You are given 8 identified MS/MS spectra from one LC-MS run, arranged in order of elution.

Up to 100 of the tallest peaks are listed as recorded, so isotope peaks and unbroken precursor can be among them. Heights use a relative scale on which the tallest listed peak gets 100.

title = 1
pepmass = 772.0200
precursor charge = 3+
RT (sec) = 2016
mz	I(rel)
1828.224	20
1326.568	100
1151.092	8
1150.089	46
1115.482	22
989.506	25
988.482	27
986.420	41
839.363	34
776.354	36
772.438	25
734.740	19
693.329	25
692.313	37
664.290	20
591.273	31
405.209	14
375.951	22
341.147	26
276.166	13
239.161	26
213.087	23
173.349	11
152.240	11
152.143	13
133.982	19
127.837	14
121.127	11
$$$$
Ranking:
1) LVNKESSETPDQFM[Oxidation]TADETR (prob. 0.90)
Elemental formula: C95H152N26O39S
Explained intensity: 48%
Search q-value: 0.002
Peak assignments: 1326.568 -> y11, 986.420 -> y8, 692.313 -> y6, 839.363 -> y7, 591.273 -> y5, 988.482 -> b9, 341.147 -> int(PDQ), 213.087 -> int(PD), 405.209 -> y3, 276.166 -> y2

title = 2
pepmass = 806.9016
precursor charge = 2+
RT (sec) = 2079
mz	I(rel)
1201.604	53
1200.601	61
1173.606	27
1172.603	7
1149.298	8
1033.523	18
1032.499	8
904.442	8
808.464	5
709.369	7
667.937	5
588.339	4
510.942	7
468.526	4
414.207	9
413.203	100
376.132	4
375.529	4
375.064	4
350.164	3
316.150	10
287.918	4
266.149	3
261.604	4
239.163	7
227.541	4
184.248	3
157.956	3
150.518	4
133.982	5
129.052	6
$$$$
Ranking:
1) SPEPARAPPEPAPPAE (prob. 0.90)
Elemental formula: C71H109N19O24
Explained intensity: 65%
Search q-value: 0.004
Peak assignments: 413.203 -> y4, 1200.601 -> b12, 1201.604 -> b12 13C, 316.150 -> y3, 414.207 -> y4 13C, 904.442 -> y9, 1172.603 -> a12, 709.369 -> b7, 266.149 -> int(APP)

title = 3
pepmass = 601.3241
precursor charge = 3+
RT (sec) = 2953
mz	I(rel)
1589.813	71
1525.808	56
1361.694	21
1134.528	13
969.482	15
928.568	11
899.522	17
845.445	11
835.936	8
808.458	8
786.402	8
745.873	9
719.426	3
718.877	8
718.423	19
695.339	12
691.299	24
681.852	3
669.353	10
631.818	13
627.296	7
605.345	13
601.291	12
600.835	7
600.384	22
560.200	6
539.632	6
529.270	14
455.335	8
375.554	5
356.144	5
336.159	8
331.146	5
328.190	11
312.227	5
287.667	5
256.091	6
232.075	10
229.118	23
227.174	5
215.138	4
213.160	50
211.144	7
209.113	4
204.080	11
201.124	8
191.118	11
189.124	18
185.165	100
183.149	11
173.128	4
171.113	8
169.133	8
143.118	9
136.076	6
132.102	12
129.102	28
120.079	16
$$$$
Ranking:
1) LVVEVKSDKLPEEM[Oxidation]GL (prob. 0.99)
Elemental formula: C79H136N18O27S
Explained intensity: 60%
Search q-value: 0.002
Peak assignments: 185.165 -> a2, 1589.813 -> y14, 1525.808 -> y14-CH4SO, 213.160 -> b2, 691.299 -> y6, 229.118 -> int(VE), 1361.694 -> y12, 189.124 -> y2, 631.818 -> y11++, 1134.528 -> y10, 132.102 -> y1, 183.149 -> int(LP-CO), 328.190 -> int(VVE), 745.873 -> y13++, 786.402 -> y14-H2O++, 201.124 -> int(VE-CO), 336.159 -> y3, 835.936 -> b15++, 171.113 -> y2-H2O, 627.296 -> y6-CH4SO, 211.144 -> int(LP), 560.200 -> int(PEEM[Oxidation]G), 356.144 -> int(PEE), 312.227 -> b3

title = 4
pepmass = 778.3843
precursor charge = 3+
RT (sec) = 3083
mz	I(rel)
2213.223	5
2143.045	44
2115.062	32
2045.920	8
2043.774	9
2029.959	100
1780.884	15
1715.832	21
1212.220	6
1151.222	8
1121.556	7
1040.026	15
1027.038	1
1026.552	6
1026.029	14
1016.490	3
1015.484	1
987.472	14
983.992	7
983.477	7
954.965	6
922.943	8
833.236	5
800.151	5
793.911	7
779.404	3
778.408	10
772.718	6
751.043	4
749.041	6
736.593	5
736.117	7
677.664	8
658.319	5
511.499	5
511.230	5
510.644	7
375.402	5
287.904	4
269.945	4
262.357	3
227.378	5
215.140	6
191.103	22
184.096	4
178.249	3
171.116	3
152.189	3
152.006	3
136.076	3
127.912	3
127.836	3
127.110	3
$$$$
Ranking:
1) [Acetyl]-M[Oxidation]EKLRRVLSGQDDEEQGLTA (prob. 0.90)
Elemental formula: C95H161N29O37S
Explained intensity: 50%
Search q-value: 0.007
Peak assignments: 2029.959 -> b17, 2143.045 -> b18, 2115.062 -> a18, 191.103 -> y2, 1715.832 -> b14, 1780.884 -> b15-CH4SO, 922.943 -> b15++, 215.140 -> int(LT), 1015.484 -> b17++

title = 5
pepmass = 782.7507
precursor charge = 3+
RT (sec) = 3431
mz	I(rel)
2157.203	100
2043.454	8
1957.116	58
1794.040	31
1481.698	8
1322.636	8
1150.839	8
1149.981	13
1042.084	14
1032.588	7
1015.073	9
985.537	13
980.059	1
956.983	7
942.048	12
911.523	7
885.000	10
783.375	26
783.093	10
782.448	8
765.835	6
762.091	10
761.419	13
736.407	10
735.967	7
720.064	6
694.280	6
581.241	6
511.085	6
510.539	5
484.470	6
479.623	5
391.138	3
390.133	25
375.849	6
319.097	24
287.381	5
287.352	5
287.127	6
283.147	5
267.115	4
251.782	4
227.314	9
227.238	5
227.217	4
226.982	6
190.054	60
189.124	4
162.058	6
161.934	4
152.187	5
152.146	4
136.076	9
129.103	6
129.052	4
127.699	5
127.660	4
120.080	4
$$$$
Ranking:
1) [Acetyl]-M[Oxidation]EAYEQVQKGPLKLKGVAELG (prob. 0.90)
Elemental formula: C104H172N26O33S
Explained intensity: 50%
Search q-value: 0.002
Peak assignments: 2157.203 -> y20, 190.054 -> b1, 1957.116 -> y18, 1794.040 -> y17, 390.133 -> b3, 319.097 -> b2, 761.419 -> prec-CH4SO+++, 136.076 -> imm. Y, 162.058 -> a1, 189.124 -> y2, 391.138 -> b3 13C

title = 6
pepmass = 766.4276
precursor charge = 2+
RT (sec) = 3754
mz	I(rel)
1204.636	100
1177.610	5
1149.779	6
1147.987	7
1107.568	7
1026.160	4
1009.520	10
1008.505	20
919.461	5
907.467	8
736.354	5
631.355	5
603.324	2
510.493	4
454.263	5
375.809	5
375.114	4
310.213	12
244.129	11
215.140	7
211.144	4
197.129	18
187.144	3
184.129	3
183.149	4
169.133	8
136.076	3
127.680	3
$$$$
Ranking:
1) ITIPVTFESRAQLG (prob. 0.90)
Elemental formula: C69H114N18O21
Explained intensity: 65%
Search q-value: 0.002
Peak assignments: 1204.636 -> y11, 1008.505 -> y9, 197.129 -> b2-H2O, 310.213 -> b3-H2O, 907.467 -> y8, 215.140 -> b2, 631.355 -> y6, 211.144 -> int(IP), 183.149 -> int(IP-CO), 187.144 -> a2

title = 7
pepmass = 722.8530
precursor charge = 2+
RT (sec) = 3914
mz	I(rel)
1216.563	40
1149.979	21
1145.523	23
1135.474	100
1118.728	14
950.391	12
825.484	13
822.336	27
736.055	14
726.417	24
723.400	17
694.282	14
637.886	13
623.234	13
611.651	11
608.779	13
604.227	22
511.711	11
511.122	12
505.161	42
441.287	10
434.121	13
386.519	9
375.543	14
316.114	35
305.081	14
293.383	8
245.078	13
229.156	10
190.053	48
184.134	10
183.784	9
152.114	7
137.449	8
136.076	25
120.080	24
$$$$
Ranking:
1) [Acetyl]-M[Oxidation]DEAVGDLKQALP (prob. 0.99)
Elemental formula: C61H101N15O23S
Explained intensity: 36%
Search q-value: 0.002
Peak assignments: 190.053 -> b1, 505.161 -> b4, 1216.563 -> b11, 316.114 -> int(DEA), 1145.523 -> b10, 604.227 -> b5, 305.081 -> b2, 434.121 -> b3, 608.779 -> b11++, 229.156 -> y2

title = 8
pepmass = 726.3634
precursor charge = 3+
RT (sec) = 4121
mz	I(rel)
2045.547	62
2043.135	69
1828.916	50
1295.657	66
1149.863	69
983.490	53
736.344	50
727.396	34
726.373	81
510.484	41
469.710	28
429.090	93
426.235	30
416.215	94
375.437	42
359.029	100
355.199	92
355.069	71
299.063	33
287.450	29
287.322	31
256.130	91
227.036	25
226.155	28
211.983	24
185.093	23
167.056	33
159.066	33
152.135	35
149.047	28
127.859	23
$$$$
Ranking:
1) [Acetyl]-AAAVAAAGAGEPQSPDELLPKGD (prob. 0.90)
Elemental formula: C93H149N25O35
Explained intensity: 25%
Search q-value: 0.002
Peak assignments: 416.215 -> y4, 355.199 -> b4, 256.130 -> b3, 1295.657 -> y12, 426.235 -> b5, 185.093 -> b2

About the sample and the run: Sampled organism(s): Homo sapiens. Sample conditions: strain: SU-DIPG38; material: cultured cells; health: diffuse intrinsic pontine glioma; medium: tumor stem medium; extract: HLA-A2 peptide pull-down (BB7.2); method: Q Exactive Plus, nanoLC-MS/MS DDA. Undigested sample; no protease applied.